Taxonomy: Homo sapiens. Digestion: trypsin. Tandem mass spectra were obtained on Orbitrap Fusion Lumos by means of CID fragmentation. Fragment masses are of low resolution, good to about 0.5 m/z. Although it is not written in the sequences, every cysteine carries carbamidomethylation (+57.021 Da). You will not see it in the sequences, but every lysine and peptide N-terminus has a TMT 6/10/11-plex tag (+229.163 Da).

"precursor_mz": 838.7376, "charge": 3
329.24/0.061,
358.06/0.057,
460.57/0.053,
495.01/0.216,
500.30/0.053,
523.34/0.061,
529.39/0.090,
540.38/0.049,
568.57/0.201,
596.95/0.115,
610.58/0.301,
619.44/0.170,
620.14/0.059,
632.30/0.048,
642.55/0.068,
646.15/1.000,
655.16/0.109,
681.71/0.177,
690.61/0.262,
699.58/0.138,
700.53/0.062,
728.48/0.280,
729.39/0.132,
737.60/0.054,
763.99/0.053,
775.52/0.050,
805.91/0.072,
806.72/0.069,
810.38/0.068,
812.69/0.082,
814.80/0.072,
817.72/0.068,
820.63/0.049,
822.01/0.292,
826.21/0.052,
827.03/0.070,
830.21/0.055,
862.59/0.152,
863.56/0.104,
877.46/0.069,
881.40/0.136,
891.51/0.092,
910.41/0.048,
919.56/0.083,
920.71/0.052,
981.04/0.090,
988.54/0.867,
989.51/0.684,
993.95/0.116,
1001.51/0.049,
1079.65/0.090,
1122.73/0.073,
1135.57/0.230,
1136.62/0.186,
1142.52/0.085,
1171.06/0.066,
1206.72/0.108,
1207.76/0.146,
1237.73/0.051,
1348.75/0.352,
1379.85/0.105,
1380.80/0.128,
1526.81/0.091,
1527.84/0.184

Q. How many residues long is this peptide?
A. A total of 21 residues.

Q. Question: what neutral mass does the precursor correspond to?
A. Neutral mass: 2513.191 Da; formula: (m/z − 1.00728) × 3.

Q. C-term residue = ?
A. The residue is arginine (R).

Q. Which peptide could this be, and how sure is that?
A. LADLGYGCGTAAFPYPMMHGR - near certain

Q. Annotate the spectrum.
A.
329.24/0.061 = n/a,
358.06/0.057 = n/a,
460.57/0.053 = n/a,
495.01/0.216 = y8++,
500.30/0.053 = y4,
523.34/0.061 = n/a,
529.39/0.090 = b3,
540.38/0.049 = b8++,
568.57/0.201 = y9++,
596.95/0.115 = n/a,
610.58/0.301 = b10-H2O++,
619.44/0.170 = b10++,
620.14/0.059 = n/a,
632.30/0.048 = n/a,
642.55/0.068 = b4,
646.15/1.000 = b11-H2O++,
655.16/0.109 = b11++,
681.71/0.177 = n/a,
690.61/0.262 = b12++,
699.58/0.138 = b5,
700.53/0.062 = b5 isotope,
728.48/0.280 = y6,
729.39/0.132 = y6 isotope,
737.60/0.054 = n/a,
763.99/0.053 = b13++,
775.52/0.050 = n/a,
805.91/0.072 = n/a,
806.72/0.069 = n/a,
810.38/0.068 = n/a,
812.69/0.082 = b14++,
814.80/0.072 = n/a,
817.72/0.068 = n/a,
820.63/0.049 = n/a,
822.01/0.292 = n/a,
826.21/0.052 = n/a,
827.03/0.070 = y15++,
830.21/0.055 = n/a,
862.59/0.152 = b6,
863.56/0.104 = b6 isotope,
877.46/0.069 = n/a,
881.40/0.136 = n/a,
891.51/0.092 = y7,
910.41/0.048 = n/a,
919.56/0.083 = b7,
920.71/0.052 = b7 isotope,
981.04/0.090 = n/a,
988.54/0.867 = y8,
989.51/0.684 = y8 isotope,
993.95/0.116 = n/a,
1001.51/0.049 = n/a,
1079.65/0.090 = b8,
1122.73/0.073 = n/a,
1135.57/0.230 = y9,
1136.62/0.186 = n/a,
1142.52/0.085 = b19++,
1171.06/0.066 = n/a,
1206.72/0.108 = y10,
1207.76/0.146 = n/a,
1237.73/0.051 = b10,
1348.75/0.352 = n/a,
1379.85/0.105 = b12,
1380.80/0.128 = n/a,
1526.81/0.091 = b13,
1527.84/0.184 = n/a

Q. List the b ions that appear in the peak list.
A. b3, b4, b5, b6, b7, b8, b10, b11, b12, b13, b14 and b19.

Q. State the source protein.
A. UPF0461 protein C5orf24 (C5orf24, Q7Z6I8), residues 151 to 171.

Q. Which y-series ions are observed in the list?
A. y4, y6, y7, y8, y9, y10 and y15.

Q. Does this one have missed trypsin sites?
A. No site was missed.